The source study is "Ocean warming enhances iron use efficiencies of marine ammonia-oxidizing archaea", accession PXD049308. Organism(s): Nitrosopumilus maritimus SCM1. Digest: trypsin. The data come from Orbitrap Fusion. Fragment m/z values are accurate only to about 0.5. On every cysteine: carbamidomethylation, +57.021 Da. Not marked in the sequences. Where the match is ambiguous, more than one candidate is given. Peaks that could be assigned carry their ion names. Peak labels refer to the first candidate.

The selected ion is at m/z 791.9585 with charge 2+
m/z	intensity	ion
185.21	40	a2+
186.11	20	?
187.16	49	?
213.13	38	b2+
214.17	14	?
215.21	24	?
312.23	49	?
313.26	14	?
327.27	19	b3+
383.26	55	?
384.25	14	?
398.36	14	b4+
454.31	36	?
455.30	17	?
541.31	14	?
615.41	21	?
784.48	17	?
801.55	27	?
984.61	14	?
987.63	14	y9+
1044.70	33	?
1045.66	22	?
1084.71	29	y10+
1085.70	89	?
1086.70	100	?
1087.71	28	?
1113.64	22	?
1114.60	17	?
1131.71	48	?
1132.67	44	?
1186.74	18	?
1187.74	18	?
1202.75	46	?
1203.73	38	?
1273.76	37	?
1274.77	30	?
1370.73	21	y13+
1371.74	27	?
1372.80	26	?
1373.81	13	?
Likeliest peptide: IVNATPLVDLTADLK
Conf.: high
PTMs: none | Chemical formula: C71H123N17O23 | Calculated mass: 1581.8978 Da | Error: +3.0 ppm | Matched intensity: 14% | Organism: Nitrosopumilus maritimus